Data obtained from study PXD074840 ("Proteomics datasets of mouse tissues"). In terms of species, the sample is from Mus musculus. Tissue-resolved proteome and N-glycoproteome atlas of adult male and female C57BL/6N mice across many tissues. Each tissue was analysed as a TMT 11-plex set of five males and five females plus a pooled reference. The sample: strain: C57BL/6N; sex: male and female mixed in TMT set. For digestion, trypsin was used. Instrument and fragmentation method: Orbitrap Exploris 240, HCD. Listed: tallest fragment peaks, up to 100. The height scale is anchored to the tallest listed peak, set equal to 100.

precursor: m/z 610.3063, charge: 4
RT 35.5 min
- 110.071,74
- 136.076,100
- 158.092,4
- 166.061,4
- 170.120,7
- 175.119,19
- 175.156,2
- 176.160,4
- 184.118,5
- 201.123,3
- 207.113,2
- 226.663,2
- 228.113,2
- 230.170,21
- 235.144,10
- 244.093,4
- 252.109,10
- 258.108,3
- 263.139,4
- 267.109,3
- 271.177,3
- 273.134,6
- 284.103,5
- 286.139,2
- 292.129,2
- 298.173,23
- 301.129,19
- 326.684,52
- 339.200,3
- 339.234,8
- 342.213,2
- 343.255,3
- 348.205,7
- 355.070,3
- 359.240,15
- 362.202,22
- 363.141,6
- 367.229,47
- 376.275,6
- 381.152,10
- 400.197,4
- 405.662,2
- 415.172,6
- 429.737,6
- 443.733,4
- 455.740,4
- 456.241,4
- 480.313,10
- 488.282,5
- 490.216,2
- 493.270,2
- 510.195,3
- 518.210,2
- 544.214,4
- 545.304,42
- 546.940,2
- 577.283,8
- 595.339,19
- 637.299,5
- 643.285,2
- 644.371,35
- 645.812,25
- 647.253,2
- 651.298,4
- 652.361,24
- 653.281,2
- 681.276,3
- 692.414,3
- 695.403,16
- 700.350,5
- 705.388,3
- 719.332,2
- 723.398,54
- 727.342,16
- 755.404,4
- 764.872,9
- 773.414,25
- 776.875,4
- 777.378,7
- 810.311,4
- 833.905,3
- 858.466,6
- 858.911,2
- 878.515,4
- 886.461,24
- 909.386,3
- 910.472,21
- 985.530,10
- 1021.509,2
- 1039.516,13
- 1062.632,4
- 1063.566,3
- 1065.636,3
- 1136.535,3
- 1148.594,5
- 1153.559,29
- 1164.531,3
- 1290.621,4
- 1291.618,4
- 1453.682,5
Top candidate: [TMT6plex]-HIDGAYVYHNEHEVGEAIR
Confidence in the match: near certain
PTMs: a TMT 6/10/11-plex tag on the N-terminus | Calculated monoisotopic mass: 2437.1978 Da | Error: -0.7 ppm | Cleavages seen: 17 of 18 | Source protein: Aldo-keto reductase family 1 member D1 (Akr1d1, Q8VCX1) | Protein positions: 50-68 | Organism: Mus musculus | Observed mass: 2437.196 Da | Residues the ladder does not order: A17-I18
Peak annotations:
y1: 175.119
y3: 359.240
y4: 488.282
y5: 545.304
y6: 644.371
y7: 773.414
y8: 910.472
y8²⁺: 455.740
y9: 1039.516
y10: 1153.559
y10²⁺: 577.283
y11: 1290.621
y11²⁺: 645.812
y12: 1453.682
y12²⁺: 727.342
y13²⁺: 776.875
b1: 367.229
b1²⁺: 184.118
b2: 480.313
b3: 595.339
b3²⁺: 298.173
b4: 652.361
b4²⁺: 326.684
b5: 723.398
b5²⁺: 362.202
b6: 886.461
b6²⁺: 443.733
b7: 985.530
b7²⁺: 493.270
b8: 1148.594
b10²⁺: 700.350
b11²⁺: 764.872
y1-NH3: 158.092
y2-NH3: 271.177
y3-NH3: 342.213
y7-H2O: 755.404
y9-H2O: 1021.509
y10-NH3: 1136.535
y11-NH3²⁺: 637.299
b5-H2O: 705.388
a1: 339.234
a5: 695.403
a6: 858.466
int. YV-CO: 235.144
int. NE: 244.093
int. HN: 252.109
int. GEA: 258.108
int. YV: 263.139
int. EH: 267.109
int. YH-CO: 273.134
int. IDG: 286.139
int. GAY: 292.129
int. YH: 301.129
int. HNE-H2O: 363.141
int. HNE: 381.152
int. VYH: 400.197
int. YHN: 415.172
int. NEHE: 510.195
int. HNEH: 518.210
int. YHNE: 544.214
immonium H: 110.071
immonium Y: 136.076
cleaved tag: 230.170
y8²⁺ 13C: 456.241
y13²⁺ 13C: 777.378
y11 13C: 1291.618